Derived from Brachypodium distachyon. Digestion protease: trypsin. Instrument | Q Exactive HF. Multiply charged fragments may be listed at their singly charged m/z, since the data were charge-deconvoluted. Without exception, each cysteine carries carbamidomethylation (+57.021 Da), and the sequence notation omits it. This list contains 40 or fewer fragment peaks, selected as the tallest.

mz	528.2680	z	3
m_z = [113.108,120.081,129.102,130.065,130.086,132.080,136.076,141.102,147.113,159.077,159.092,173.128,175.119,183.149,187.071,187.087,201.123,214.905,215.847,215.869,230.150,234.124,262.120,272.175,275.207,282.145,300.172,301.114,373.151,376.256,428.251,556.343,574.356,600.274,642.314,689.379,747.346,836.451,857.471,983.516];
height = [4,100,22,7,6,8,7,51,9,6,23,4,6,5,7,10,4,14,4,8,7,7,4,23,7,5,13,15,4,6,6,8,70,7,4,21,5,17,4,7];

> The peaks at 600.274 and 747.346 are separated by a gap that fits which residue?
A residue mass of 147.068, that of phenylalanine (F), matches the observed gap of 147.072.

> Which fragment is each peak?
y1 = 147.113, y2 = 275.207, y3 = 376.256, y5 = 574.356, y6 = 689.379, y7 = 836.451, y8 = 983.516, y11²⁺ = 642.314, b2 = 300.172, b5 = 600.274, b6 = 747.346, y1-H2O = 129.102, y1-NH3 = 130.086, y4-H2O²⁺ = 230.150, y5-H2O = 556.343, a2 = 272.175, int(GE-CO) = 159.077, int(GE) = 187.071, int(NF-CO) = 234.124, int(NF) = 262.120, int(GEN) = 301.114, int(WGE) = 373.151, int(PTTK) = 428.251, imm F = 120.081, imm W = 159.092

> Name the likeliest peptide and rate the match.
LWGENFFDPTTKK
Estimated confidence: 99%